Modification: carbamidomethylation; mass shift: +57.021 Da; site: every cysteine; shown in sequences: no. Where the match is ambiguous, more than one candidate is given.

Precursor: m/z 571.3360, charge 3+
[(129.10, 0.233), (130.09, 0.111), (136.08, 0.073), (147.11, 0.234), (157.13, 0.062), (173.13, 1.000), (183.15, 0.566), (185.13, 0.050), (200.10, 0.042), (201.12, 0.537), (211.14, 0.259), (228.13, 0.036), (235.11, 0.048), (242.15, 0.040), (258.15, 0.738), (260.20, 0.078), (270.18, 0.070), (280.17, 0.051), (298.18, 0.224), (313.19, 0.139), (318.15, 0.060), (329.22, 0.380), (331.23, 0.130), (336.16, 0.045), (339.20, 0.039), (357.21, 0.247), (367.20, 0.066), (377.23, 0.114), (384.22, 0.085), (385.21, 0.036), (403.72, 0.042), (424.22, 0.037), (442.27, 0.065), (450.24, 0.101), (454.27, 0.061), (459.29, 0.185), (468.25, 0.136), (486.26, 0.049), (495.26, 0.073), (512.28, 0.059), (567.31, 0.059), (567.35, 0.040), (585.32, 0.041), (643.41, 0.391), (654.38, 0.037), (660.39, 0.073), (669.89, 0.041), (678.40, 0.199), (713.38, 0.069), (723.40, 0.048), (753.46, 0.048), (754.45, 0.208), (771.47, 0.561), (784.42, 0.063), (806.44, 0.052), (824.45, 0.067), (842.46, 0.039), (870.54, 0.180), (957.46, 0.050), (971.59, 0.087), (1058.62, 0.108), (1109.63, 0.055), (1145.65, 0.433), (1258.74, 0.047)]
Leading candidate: SLGVPISSTVQAIQAIK
Assignment confidence: 99%
Competing matches: -
Intensity explained: 86%; Bonds covered: 14 of 16; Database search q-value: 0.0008; Precursor neutral mass: 1710.986 Da; Residues whose order the peaks leave open: S1-L2, A12-I13
Fragment matches: 147.11 (y1) | 260.20 (y2) | 331.23 (y3) | 459.29 (y4) | 643.41 (y6) | 771.47 (y7) | 870.54 (y8) | 971.59 (y9) | 1058.62 (y10) | 1145.65 (y11) | 1258.74 (y12) | 678.40 (y13++) | 201.12 (b2) | 258.15 (b3) | 357.21 (b4) | 454.27 (b5) | 567.35 (b6) | 654.38 (b7) | 842.46 (b9) | 129.10 (y1-H2O) | 130.09 (y1-NH3) | 442.27 (y4-NH3) | 754.45 (y7-NH3) | 669.89 (y13-NH3++) | 339.20 (b4-H2O) | 723.40 (b8-H2O) | 824.45 (b9-H2O) | 173.13 (a2) | 329.22 (a4) | 157.13 (internal AI-CO) | 183.15 (internal PI-CO) | 185.13 (internal AI) | 200.10 (internal QA) | 211.14 (internal PI) | 228.13 (internal VQ) | 242.15 (internal IQ) | 270.18 (internal LGV) | 280.17 (internal PIS-H2O) | 298.18 (internal PIS) | 313.19 (internal QAI) | 384.22 (internal AIQA) | 385.21 (internal PISS) | 486.26 (internal PISST) | 585.32 (internal PISSTV)

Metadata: Sample species: Synechocystis sp. PCC 6803 substr. GT-I. Recorded for this sample: strain: PCC 6803 substrain GT-I; material: cells; medium: BG-11; setting: turbidostat photobioreactor, artificial day-night light regime, 7% CO2. For digestion, trypsin was used. Instrument and fragmentation method: Q Exactive HF, HCD.